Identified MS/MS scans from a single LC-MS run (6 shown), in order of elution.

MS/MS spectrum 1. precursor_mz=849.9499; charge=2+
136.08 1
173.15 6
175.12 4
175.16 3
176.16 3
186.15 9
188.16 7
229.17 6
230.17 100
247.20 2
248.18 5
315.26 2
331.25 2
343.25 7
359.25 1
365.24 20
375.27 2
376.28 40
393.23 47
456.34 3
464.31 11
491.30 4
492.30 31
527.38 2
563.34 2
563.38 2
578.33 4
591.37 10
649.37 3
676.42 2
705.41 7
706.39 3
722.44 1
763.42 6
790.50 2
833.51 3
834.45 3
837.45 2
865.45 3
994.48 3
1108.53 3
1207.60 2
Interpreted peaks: 376.28 y1 +K(+229.16) | 491.30 y2 +D | 578.33 y3 +S | 649.37 y4 +A | 706.39 y5 +G | 763.42 y6 +G | 834.45 y7 +A | 994.48 y8 +C(+57.02) | 1108.53 y9 +N | 1207.60 y10 +V | 393.23 b1 +(+229.16)-Y | 492.30 b2 +V | 591.37 b3 +V | 705.41 b4 +N | 865.45 b5 +C(+57.02) | 359.25 y1-NH3 | 365.24 a1 | 464.31 a2 | 563.38 a3 | 837.45 a5 | 136.08 immonium Y | 230.17 intact tag
Top hit: (+229.16)-YVVNC(+57.02)AGGASDK(+229.16) (very high)

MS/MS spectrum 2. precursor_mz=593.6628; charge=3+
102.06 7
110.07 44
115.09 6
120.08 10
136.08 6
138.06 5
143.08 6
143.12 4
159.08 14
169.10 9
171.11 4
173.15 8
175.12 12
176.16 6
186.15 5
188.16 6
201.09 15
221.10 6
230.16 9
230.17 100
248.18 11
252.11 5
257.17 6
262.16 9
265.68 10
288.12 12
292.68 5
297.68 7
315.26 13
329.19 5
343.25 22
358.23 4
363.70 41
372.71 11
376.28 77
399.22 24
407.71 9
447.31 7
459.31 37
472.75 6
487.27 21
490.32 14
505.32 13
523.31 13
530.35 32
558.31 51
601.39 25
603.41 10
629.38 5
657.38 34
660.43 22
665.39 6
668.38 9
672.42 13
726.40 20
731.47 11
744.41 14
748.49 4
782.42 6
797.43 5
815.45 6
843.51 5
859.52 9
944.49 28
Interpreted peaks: 376.28 y1 +K(+229.16) | 523.31 y2 +M(+15.99) | 262.16 y2^2+ | 297.68 y3^2+ +A | 665.39 y4 +A | 358.23 b2 +(+229.16)-GA | 487.27 b3 +E | 558.31 b4 +A | 657.38 b5 +V | 744.41 b6 +S | 815.45 b7 +A | 944.49 b8 +E | 459.31 y2-CH4SO | 230.16 y2-CH4SO^2+ | 530.35 y3-CH4SO | 265.68 y3-CH4SO^2+ | 601.39 y4-CH4SO | 672.42 y5-CH4SO | 726.40 b6-H2O | 797.43 b7-H2O | 629.38 a5 | 288.12 internal SAE | 102.06 immonium E | 230.17 intact tag
Top hit: (+229.16)-GAEAVSAEVAAAM(+15.99)K(+229.16) (very high)

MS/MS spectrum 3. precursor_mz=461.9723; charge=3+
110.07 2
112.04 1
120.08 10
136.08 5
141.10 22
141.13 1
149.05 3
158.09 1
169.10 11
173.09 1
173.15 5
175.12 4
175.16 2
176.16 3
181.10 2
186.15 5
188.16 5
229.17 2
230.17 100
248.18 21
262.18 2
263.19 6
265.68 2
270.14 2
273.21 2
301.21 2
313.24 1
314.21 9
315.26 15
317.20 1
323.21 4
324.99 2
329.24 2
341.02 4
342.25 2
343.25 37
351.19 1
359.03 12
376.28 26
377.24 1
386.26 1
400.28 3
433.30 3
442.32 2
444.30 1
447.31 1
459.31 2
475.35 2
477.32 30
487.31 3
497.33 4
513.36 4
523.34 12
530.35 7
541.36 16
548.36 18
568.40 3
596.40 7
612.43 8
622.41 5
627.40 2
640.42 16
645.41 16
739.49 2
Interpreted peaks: 376.28 y1 +K(+229.16) | 477.32 y2 +T | 548.36 y3 +A | 645.41 y4 +P | 323.21 y4^2+ | 343.25 b1 +(+229.16)-L | 541.36 b3 +PT | 640.42 b4 +V | 739.49 b5 +V | 459.31 y2-H2O | 530.35 y3-H2O | 265.68 y3-H2O^2+ | 627.40 y4-H2O | 314.21 y4-H2O^2+ | 523.34 b3-H2O | 622.41 b4-H2O | 315.26 a1 | 513.36 a3 | 612.43 a4 | 141.10 internal PA-CO | 169.10 internal PA | 173.09 internal AT | 270.14 internal PAT | 230.17 intact tag
Top hit: (+229.16)-LPTVVPATK(+229.16) (very high)

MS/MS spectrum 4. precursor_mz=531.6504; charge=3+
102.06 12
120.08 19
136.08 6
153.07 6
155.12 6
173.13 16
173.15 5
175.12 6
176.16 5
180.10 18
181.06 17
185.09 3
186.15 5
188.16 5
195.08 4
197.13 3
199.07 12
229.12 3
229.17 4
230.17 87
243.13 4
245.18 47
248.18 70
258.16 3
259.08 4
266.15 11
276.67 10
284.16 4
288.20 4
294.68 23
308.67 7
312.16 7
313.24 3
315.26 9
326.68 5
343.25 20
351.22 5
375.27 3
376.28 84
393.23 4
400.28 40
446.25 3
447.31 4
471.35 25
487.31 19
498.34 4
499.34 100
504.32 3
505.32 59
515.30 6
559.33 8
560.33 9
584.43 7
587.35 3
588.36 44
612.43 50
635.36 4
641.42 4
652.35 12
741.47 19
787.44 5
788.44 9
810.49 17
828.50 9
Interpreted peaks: 376.28 y1 +K(+229.16) | 505.32 y2 +E | 652.35 y3 +M(+15.99) | 326.68 y3^2+ | 343.25 b1 +(+229.16)-I | 400.28 b2 +G | 499.34 b3 +V | 612.43 b4 +I | 741.47 b5 +E | 828.50 b6 +S | 487.31 y2-H2O | 588.36 y3-CH4SO | 294.68 y3-CH4SO^2+ | 810.49 b6-H2O | 315.26 a1 | 471.35 a3 | 584.43 a4 | 243.13 internal IE | 102.06 immonium E | 230.17 intact tag
Top hit: (+229.16)-IGVIESLM(+15.99)EK(+229.16) (very high)

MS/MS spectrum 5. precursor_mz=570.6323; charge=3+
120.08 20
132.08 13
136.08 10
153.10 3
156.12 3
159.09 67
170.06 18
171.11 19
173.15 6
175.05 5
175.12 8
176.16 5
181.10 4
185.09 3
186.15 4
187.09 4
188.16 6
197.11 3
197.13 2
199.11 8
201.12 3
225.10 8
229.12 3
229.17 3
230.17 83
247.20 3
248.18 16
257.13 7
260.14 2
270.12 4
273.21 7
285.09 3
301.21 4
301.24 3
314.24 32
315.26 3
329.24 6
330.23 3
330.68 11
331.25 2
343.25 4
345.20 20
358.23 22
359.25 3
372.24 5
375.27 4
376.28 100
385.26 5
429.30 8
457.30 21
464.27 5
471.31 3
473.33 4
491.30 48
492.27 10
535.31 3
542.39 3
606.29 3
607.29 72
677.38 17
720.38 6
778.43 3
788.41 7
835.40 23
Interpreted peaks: 376.28 y1 +K(+229.16) | 491.30 y2 +D | 677.38 y3 +W | 778.43 y4 +T | 345.20 b1 +(+229.16)-D | 492.27 b2 +F | 607.29 b3 +D | 720.38 b4 +I | 835.40 b5 +D | 359.25 y1-NH3 | 330.68 y3-NH3^2+ | 464.27 a2 | 171.11 internal PT-CO | 181.10 internal PT-H2O | 199.11 internal PT | 201.12 internal DI-CO | 229.12 internal DI | 120.08 immonium F | 159.09 immonium W | 230.17 intact tag
Top hit: (+229.16)-DFDIDPTWDK(+229.16) (very high)

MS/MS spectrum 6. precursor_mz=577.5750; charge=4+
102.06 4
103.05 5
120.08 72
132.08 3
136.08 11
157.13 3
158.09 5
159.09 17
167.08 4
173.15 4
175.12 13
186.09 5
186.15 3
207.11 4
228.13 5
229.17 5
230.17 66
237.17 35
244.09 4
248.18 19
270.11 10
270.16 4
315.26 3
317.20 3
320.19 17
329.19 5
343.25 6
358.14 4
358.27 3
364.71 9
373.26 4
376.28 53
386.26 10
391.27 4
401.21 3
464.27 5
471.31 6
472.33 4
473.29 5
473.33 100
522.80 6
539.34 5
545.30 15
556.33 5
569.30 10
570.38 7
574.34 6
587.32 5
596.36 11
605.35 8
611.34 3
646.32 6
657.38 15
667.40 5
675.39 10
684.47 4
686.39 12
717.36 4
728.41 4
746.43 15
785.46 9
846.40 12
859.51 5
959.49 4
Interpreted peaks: 376.28 y1 +K(+229.16) | 473.33 y2 +P | 237.17 y2^2+ | 386.26 b2 +(+229.16)-GV | 473.29 b3 +S | 574.34 b4 +T | 675.39 b5 +T | 746.43 b6 +A | 859.51 b7 +L | 556.33 b4-H2O | 657.38 b5-H2O | 728.41 b6-H2O | 358.27 a2 | 158.09 internal NA-CO | 186.09 internal NA | 228.13 internal LN | 244.09 internal AGD | 358.14 internal NAGD | 120.08 immonium F | 159.09 immonium W | 230.17 intact tag
Top hit: (+229.16)-GVSTTALNAGDVWSFVPK(+229.16) (high)

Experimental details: Sample from Emiliania huxleyi. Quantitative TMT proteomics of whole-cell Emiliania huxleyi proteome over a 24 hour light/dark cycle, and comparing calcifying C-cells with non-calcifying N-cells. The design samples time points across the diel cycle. Cells sonicated in SDS buffer, FASP/on-filter tryptic digest, TMT labelling, C18 desalting; nanoLC (EASY-nLC 1000, C18, 4 h gradient) on Q Exactive HF. Digestion: trypsin. Which instrument and fragmentation? Q Exactive HF and HCD.